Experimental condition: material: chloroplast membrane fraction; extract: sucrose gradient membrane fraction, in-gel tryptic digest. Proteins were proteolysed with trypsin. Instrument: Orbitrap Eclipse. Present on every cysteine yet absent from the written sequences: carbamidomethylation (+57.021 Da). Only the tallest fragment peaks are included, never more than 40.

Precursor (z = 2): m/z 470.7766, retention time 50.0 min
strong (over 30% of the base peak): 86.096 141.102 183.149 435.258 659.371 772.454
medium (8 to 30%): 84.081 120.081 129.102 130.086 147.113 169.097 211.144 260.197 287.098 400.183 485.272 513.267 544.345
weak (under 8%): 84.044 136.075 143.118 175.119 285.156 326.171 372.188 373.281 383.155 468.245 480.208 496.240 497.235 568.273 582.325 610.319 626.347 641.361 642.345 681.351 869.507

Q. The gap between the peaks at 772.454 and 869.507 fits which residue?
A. Observed 97.053, residue mass 97.053, matched to proline (P).

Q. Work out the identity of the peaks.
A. 147.113 -> y1 +K, 260.197 -> y2 +L, 373.281 -> y3 +L, 544.345 -> y5 +GN, 659.371 -> y6 +D, 772.454 -> y7 +I, 869.507 -> y8 +P, 435.258 -> y8^2, 169.097 -> b2 +AP, 568.273 -> b6, 681.351 -> b7 +L, 129.102 -> y1-H2O, 130.086 -> y1-NH3, 641.361 -> y6-H2O, 642.345 -> y6-NH3, 141.102 -> a2, 183.149 -> int. PI-CO, 211.144 -> int. PI, 285.156 -> int. GNL, 287.098 -> int. DGN, 326.171 -> int. PID, 400.183 -> int. IDGN, 497.235 -> int. PIDGN, 610.319 -> int. PIDGNL, 84.081 -> imm. K-NH3, 86.096 -> imm. L/I

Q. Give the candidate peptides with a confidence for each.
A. APIDGNLLK
P(correct): 0.99
Next best: -

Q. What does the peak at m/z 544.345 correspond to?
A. m/z 544.345, ion y5, the last 5 residues (GNLLK), charge 1+.

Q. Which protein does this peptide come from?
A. Triose phosphate/phosphate translocator, chloroplastic (P21727, Pisum sativum), residues 155 to 163.

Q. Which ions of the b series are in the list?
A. b2, b6 and b7.